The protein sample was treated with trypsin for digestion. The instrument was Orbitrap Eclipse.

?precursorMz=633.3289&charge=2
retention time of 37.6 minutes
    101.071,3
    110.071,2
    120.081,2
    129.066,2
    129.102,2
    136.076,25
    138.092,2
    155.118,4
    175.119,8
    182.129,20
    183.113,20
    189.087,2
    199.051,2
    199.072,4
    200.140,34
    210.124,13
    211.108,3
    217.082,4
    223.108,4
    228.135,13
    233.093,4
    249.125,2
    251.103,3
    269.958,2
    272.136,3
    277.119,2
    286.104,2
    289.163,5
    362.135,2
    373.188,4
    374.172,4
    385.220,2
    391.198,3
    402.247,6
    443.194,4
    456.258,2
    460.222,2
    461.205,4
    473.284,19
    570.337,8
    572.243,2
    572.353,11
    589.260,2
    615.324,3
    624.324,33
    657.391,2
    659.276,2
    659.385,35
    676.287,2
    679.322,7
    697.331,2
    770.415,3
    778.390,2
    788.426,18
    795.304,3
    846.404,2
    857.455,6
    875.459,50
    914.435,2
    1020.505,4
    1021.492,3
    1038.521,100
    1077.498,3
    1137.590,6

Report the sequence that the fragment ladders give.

The neutral mass calculated from the precursor m/z 633.3289 and charge 2+ is 1264.643 Da.

y ions, from the C-terminus, starting at water plus a proton (19.018):
y1 175.119: +156.101 = R
y2 289.163: +114.044 = N
y3 402.247: +113.084 = L/I
y4 473.284: +71.037 = A
y5 572.353: +99.069 = V
y6 659.385: +87.032 = S
y7 788.426: +129.041 = E
y8 875.459: +87.033 = S
y9 1038.521: +163.062 = Y
y10 1137.590: +99.069 = V
Going from the last y ion to the whole peptide (MH+): 128.06 = Q

Start at 1.007 (a proton) and follow the b series from the N-terminus:
b2 228.135: +227.128 = maybe A + R, or L/I + N, or Q + V; order not shown
b3 391.198: +163.063 = Y

The spectrum matches QVYSESVALNR, whose calculated mass is 1264.641 Da. The masses do not tell L from I, so that choice is not read from the ladders.

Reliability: 0.99
Peak identities: y9 at 1038.521, y8 at 875.459, y6 at 659.385, a2 at 200.140, precursor-H2O^2+ at 624.324, Y immonium at 136.076, y4 at 473.284, y7 at 788.426, b2-H2O at 210.124, b2 at 228.135, y5 at 572.353, y1 at 175.119, y10 at 1137.590, y3 at 402.247, y8-H2O at 857.455, y2 at 289.163, internal YS-CO at 223.108, b3-NH3 at 374.172, internal YS-H2O at 233.093, b3-H2O at 373.188, internal SE-H2O at 199.072, internal SE at 217.082, b4-NH3 at 461.205, y9-H2O at 1020.505, b3 at 391.198, y9-NH3 at 1021.492, a1 at 101.071, y7-H2O at 770.415, internal YS at 251.103, y2-NH3 at 272.136, b2-NH3 at 211.108, b5-H2O at 589.260, y4-NH3 at 456.258, b4-H2O at 460.222, y3-NH3 at 385.220, internal SE-CO at 189.087, b8-H2O at 846.404